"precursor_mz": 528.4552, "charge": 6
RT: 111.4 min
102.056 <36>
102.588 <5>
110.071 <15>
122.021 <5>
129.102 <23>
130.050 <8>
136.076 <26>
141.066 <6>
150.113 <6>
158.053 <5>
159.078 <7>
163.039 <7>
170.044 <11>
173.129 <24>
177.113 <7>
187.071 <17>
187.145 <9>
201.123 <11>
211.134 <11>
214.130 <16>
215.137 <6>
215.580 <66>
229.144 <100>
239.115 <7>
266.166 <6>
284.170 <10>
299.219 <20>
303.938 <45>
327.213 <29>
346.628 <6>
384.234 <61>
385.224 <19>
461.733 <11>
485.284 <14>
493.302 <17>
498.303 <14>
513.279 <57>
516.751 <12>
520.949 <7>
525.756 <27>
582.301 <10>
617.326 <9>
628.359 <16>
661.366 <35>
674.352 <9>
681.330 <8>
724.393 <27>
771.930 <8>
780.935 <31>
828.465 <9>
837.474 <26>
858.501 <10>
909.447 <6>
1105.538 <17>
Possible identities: {"RGLGEAGGHSQIESILITIKDDTIYLTHK": 0.99}
PTMs: none; Chemical formula: C139H229N39O45; Calculated monoisotopic mass: 3164.6830 Da; Precursor mass error: +1.4 ppm; Species: Mus musculus; Observed mass: 3164.688 Da; Order taken from the database: R1-G2, A6-S10, E13-I15, T18-I19, D21-I24, H28-K29
Fragment annotation: 284.17: y2 | 385.22: y3 | 498.30: y4 | 661.37: y5 | 1105.54: y9 | 617.33: y10^2 | 724.39: y12^2 | 780.94: y13^2 | 837.47: y14^2 | 214.13: b2 | 327.21: b3 | 384.23: b4 | 513.28: b5 | 461.73: b10^2 | 525.76: b11^2 | 582.30: b12^2 | 129.10: y1-H2O | 771.93: y13-H2O^2 | 828.47: y14-H2O^2 | 681.33: b8-NH3 | 516.75: b11-H2O^2 | 299.22: a3 | 485.28: a5 | 159.08: internal GE-CO | 173.13: internal SI-CO | 187.07: internal GE | 187.15: internal IT-CO | 201.12: internal SI | 215.14: internal IT | 239.12: internal TH | 102.06: imm E | 110.07: imm H | 136.08: imm Y

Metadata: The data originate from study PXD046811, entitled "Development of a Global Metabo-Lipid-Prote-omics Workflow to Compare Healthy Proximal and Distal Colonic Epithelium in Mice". The sample under study is from Mus musculus. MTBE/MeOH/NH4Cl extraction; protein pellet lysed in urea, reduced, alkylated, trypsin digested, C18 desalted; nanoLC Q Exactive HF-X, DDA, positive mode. The protein sample was treated with trypsin for digestion. The measurements used Q Exactive HF-X as the mass spectrometer and HCD for fragmentation.